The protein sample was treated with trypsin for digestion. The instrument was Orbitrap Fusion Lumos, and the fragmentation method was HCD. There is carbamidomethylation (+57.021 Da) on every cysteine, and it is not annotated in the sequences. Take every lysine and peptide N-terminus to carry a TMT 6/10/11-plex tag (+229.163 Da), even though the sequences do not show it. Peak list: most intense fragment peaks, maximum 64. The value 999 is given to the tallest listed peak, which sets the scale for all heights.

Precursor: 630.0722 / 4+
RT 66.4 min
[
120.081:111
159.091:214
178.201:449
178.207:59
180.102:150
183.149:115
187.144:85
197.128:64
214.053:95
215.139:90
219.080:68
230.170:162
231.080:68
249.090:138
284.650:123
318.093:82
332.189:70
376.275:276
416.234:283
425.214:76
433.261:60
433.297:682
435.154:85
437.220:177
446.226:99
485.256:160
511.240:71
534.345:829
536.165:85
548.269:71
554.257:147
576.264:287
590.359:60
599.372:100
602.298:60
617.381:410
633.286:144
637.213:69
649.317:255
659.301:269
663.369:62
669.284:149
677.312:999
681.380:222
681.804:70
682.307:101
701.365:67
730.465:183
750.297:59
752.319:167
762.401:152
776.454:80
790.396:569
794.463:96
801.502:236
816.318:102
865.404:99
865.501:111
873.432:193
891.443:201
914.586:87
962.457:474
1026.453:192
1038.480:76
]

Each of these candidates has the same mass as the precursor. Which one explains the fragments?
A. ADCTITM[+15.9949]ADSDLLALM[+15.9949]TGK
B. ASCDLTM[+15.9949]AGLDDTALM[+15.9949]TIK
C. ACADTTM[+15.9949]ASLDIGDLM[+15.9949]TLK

A fits best.

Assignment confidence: 0.99
Peak identities: 187.144 internal-TI-CO; 197.128 internal-TI-H2O; 215.139 internal-TI; 219.080 internal-M[+15.9949]A; 230.170 cleaved tag; 231.080 internal-TM[+15.9949]-H2O; 249.090 internal-TM[+15.9949]; 318.093 internal-DSD; 332.189 y4-H2O^2; 376.275 y1; 416.234 b2; 433.297 y2; 435.154 internal-TM[+15.9949]AD; 534.345 y3; 548.269 a3; 576.264 b3; 617.381 y4-CH4SO; 649.317 a4; 659.301 b4-H2O; 663.369 y4-H2O; 677.312 b4; 681.380 y4; 730.465 y5-CH4SO; 762.401 a5; 776.454 y5-H2O; 790.396 b5; 794.463 y5; 801.502 y6-CH4SO; 865.501 y6; 873.432 b6-H2O; 891.443 b6; 914.586 y7-CH4SO; 1038.480 b7